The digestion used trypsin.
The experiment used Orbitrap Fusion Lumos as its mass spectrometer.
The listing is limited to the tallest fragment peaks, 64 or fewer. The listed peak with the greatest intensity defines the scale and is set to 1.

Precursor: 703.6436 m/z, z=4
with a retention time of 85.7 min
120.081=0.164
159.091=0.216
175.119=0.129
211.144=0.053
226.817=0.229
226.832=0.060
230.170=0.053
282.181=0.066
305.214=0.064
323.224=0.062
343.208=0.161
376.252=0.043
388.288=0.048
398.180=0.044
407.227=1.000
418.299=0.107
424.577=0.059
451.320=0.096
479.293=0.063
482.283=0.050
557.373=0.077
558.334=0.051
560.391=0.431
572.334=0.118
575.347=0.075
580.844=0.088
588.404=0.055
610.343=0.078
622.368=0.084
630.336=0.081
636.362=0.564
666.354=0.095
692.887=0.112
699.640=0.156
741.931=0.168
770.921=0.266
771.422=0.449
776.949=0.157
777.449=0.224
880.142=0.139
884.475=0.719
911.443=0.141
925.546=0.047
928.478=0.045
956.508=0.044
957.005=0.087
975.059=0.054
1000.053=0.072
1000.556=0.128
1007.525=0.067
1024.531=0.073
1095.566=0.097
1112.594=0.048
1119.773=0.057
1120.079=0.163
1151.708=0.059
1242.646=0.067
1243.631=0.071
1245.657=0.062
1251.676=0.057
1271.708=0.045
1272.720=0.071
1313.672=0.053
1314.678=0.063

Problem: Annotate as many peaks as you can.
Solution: y1 +R = 175.119, y3 +PA = 343.208, y6²⁺ +WQR = 407.227, y7 +D = 928.478, y9 +AL = 1112.594, y10²⁺ +F = 630.336, y13²⁺ +PLA = 770.921, y16²⁺ +GWQ = 956.508, b1 +[+304.2071]-L = 418.299, b6²⁺ = 479.293, b7²⁺ +W = 572.334, b8 +Q = 1271.708, b8²⁺ = 636.362, b11²⁺ +PLA = 776.949, b15²⁺ = 1000.053, y4-NH3 = 482.283, y5-NH3 = 610.343, y7-NH3 = 911.443, y8-NH3 = 1024.531, y9-NH3 = 1095.566, y10-NH3 = 1242.646, y11-NH3 = 1313.672, b2-NH3 = 557.373, PL internal = 211.144, PLA internal = 282.181, imm(F) = 120.081, imm(W) = 159.091, tag ion = 305.214, y13²⁺ 13C = 771.422, b11²⁺ 13C = 777.449, y16²⁺ 13C = 957.005, b15²⁺ 13C = 1000.556, y11-NH3 13C = 1314.678

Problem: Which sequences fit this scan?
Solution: [+304.2071]-LRPQTGWQPLAFALDWQRPAR
Certainty: firm, 99%

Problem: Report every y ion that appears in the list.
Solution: y1, y3, y6, y7, y9, y10, y13 and y16.

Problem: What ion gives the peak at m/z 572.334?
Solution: The peak at m/z 572.334 belongs to b7²⁺, i.e. the first 7 residues (LRPQTGW), charge 2+.